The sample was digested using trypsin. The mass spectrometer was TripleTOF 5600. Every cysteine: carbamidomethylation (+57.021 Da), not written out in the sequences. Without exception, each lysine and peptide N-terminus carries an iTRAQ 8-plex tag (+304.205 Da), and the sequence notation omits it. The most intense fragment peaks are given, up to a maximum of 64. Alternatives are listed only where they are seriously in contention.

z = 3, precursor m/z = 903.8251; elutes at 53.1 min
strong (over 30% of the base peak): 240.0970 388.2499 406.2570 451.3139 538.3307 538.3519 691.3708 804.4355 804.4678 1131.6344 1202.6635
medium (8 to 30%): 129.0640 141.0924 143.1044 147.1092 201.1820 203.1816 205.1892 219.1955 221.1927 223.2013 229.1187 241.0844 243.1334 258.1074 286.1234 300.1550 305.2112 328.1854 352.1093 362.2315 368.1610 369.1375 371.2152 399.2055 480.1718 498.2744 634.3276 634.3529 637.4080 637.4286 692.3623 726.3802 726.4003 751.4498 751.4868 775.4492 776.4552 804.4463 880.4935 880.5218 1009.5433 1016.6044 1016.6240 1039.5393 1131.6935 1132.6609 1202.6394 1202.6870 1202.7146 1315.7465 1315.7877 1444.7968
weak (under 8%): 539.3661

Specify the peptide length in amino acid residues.
19 residues in total.

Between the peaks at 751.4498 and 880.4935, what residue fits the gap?
Spacing 129.0437 -> glutamate (E), residue mass 129.0426.

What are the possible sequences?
{"TPMGIVLDALEQQEENVSK": "99%"}

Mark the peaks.
451.31: y1 | 538.35: y2 | 637.43: y3 | 751.45: y4 | 880.49: y5 | 1009.54: y6 | 406.26: b1 | 634.35: b3 | 691.37: b4 | 804.47: b5 | 1016.60: b7 | 1131.63: b8 | 1202.69: b9 | 1315.75: b10 | 1444.80: b11 | 229.12: int(LD) | 240.10: int(EQ-H2O) | 243.13: int(LE) | 258.11: int(EQ) | 286.12: int(PMG) | 300.16: int(LDA) | 328.19: int(VLD) | 399.21: int(PMGI) | 498.27: int(PMGIV) | 305.21: intact tag

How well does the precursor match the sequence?
theoretical_mz=903.8245; error=+0.7 ppm.